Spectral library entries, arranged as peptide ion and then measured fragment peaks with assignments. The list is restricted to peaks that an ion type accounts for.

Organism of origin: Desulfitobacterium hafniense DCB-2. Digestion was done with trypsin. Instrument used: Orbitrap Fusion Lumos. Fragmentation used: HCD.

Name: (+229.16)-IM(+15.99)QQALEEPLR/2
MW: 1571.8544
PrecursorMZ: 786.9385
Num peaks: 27
158.093 11 y1-17
175.120 71 y1
230.171 69 cleaved tag
271.178 13 y2-17
315.262 47 a1
343.258 24 b1
368.231 44 y3-17
385.258 86 y3
426.295 13 b2-64
490.295 6 b2
496.290 10 y4-18
514.301 41 y4
554.355 17 b3-64
643.344 9 y5
682.414 28 b4-64
753.451 42 b5-64
754.939 100 precursor-64^2
756.427 11 y6
817.449 13 b5
827.465 19 y7
866.535 27 b6-64
955.524 14 y8
995.578 32 b7-64
1066.556 30 y9-17
1083.582 21 y9
1124.621 30 b8-64
1166.620 71 y10-64
Match probability: 99%

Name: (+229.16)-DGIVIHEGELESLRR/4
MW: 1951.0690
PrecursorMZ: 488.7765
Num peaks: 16
102.055 8 Imm-E
110.072 28 Imm-H
112.087 5 Imm-R-17
158.093 6 y1-17
175.119 34 y1
230.171 100 cleaved tag
317.203 19 a1
331.220 6 y2
345.199 8 b1
374.225 19 a2
402.220 9 b2
480.267 9 y8^2
515.304 27 b3
544.791 10 y9^2
614.372 17 b4
727.457 11 b5
Match probability: 99%

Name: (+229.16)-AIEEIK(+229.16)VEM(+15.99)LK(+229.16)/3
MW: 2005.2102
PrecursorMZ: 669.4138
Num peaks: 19
230.171 72 cleaved tag
273.214 15 a1
301.209 22 b1
376.278 19 y1
386.298 5 a2
414.293 13 b2
489.362 8 y2
543.337 15 b3
571.866 16 b6^2
572.400 10 y3-64
621.399 7 b7^2
644.385 5 a4
648.081 100 precursor-64^3
672.379 23 b4
685.921 15 b8^2
701.442 13 y4-64
757.473 7 a5
785.464 10 b5
800.510 13 y5-64
Match probability: 99%

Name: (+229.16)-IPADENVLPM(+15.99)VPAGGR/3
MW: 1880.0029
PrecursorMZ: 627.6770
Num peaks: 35
102.055 5 Imm-E
141.103 4 internal-PA-28
169.098 5 internal-PA
175.119 6 y1
226.083 7 internal-EN-18
230.171 33 cleaved tag
244.094 3 internal-EN
245.078 6 internal-DE
245.096 21 internal-PM(+15.99)
272.136 3 y3-17
284.125 6 internal-PAD
315.261 15 a1
343.256 47 b1
344.165 6 internal-PM(+15.99)V
360.200 3 y4
400.709 9 y8^2
413.168 5 internal-PADE
440.227 14 y5-17
457.253 41 y5
511.347 16 b3
527.212 10 internal-PADEN
556.322 15 y6
639.359 8 y7-64
703.358 5 y7
727.422 6 a5
736.412 100 y8-64
755.417 43 b5
800.411 34 y8
841.465 13 a6
849.496 11 y9-64
869.460 81 b6
913.495 3 y9
940.533 10 a7
968.529 15 b7
1081.613 3 b8
Match probability: 99%